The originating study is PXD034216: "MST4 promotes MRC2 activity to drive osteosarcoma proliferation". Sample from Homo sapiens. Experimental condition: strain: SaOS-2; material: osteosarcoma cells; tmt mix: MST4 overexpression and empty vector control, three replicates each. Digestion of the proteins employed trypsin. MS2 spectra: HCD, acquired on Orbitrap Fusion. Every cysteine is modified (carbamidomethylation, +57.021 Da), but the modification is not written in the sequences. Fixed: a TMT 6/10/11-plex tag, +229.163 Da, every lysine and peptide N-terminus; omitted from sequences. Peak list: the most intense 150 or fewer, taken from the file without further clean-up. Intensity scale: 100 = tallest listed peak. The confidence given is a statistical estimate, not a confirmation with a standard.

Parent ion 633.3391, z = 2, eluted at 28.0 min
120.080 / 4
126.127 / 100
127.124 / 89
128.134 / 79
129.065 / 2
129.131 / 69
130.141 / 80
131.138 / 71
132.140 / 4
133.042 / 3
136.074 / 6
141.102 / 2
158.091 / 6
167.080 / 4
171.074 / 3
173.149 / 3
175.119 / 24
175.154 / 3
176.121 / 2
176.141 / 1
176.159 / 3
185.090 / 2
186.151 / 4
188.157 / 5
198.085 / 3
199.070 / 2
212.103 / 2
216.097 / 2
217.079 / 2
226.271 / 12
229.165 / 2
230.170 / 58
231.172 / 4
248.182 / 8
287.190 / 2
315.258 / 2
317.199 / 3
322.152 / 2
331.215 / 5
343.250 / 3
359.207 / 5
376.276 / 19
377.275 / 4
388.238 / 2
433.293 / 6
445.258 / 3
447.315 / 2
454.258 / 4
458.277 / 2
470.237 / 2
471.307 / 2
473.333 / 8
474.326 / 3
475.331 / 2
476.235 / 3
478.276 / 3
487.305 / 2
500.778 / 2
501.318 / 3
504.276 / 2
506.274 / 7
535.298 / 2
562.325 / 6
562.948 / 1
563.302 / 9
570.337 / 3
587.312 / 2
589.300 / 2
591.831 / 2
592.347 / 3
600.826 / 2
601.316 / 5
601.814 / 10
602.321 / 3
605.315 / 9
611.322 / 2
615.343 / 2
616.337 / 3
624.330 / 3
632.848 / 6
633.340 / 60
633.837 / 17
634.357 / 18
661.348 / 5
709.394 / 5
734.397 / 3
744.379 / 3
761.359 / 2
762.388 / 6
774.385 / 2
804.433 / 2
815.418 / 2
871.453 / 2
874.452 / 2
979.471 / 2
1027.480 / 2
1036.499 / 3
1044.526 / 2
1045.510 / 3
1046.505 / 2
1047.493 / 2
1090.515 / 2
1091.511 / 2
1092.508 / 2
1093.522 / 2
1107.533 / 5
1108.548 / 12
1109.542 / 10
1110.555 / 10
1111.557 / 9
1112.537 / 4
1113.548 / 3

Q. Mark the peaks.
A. 126.127 = reporter ion, 127.124 = reporter ion, 128.134 = reporter ion, 129.131 = reporter ion, 130.141 = reporter ion, 131.138 = reporter ion, 132.140 = reporter ion isotope, 133.042 = immonium C(cam), 158.091 = y1-NH3, 175.119 = y1, 176.121 = y1 isotope, 230.170 = cleaved tag, 231.172 = cleaved tag isotope, 287.190 = b1, 388.238 = b2, 473.333 = a3, 501.318 = b3, 504.276 = y4, 587.312 = y5-H2O, 605.315 = y5, 624.330 = prec-H2O++, 661.348 = b4, 734.397 = a5, 744.379 = b5-H2O, 762.388 = b5, 979.471 = y8

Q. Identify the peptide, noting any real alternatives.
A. GTLCTISER (almost certain, 98%)

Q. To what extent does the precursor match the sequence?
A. m/z calculated: 633.3397. Resulting error: -0.9 ppm.

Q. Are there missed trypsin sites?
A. None present.

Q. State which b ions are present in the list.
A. b1, b2, b3, b4 and b5.

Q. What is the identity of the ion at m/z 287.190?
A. m/z 287.190 is b1: the first residue (G), charge 1+.